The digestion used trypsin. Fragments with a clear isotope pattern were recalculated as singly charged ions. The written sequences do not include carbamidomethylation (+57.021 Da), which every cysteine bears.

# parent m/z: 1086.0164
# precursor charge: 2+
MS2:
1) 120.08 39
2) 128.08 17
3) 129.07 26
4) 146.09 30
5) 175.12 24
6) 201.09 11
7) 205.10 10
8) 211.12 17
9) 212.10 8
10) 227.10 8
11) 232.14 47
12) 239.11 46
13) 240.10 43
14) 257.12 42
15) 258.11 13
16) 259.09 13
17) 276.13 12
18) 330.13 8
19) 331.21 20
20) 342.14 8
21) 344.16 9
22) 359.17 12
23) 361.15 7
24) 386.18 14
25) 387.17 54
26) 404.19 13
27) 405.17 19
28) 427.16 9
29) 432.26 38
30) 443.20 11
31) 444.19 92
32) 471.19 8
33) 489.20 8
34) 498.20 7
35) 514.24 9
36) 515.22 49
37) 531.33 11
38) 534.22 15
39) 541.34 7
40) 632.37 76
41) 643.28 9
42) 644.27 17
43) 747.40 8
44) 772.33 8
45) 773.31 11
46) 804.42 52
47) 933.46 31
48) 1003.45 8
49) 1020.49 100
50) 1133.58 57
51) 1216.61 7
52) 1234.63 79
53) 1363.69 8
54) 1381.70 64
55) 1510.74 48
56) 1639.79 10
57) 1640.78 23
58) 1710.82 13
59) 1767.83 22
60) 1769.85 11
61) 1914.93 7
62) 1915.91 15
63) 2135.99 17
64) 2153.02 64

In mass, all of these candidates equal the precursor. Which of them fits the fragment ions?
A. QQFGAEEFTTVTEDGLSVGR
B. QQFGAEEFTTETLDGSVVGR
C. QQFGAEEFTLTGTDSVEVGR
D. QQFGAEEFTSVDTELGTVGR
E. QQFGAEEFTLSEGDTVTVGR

Answer: E (QQFGAEEFTLSEGDTVTVGR). The counts of b and y ions that match are 15 for A, 13 for B, 14 for C, 14 for D and 19 for E.

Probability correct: 0.99
Fragment ions:
mz,ion
175.12,y1
232.14,y2
331.21,y3
432.26,y4
531.33,y5
632.37,y6
747.40,y7
804.42,y8
933.46,y9
1020.49,y10
1133.58,y11
1234.63,y12
1381.70,y13
1510.74,y14
1639.79,y15
1710.82,y16
1767.83,y17
257.12,b2
404.19,b3
1216.61,y12-18
1363.69,y13-18
239.11,b2-18
240.10,b2-17
386.18,b3-18
387.17,b3-17
443.20,b4-18
444.19,b4-17
514.24,b5-18
515.22,b5-17
643.28,b6-18
644.27,b6-17
772.33,b7-18
773.31,b7-17
129.07,int(GA)
201.09,int(AE)
205.10,int(FG)
258.11,int(GAE)
259.09,int(EE)
276.13,int(QF)
330.13,int(AEE)
405.17,int(FGAE)
120.08,immonium F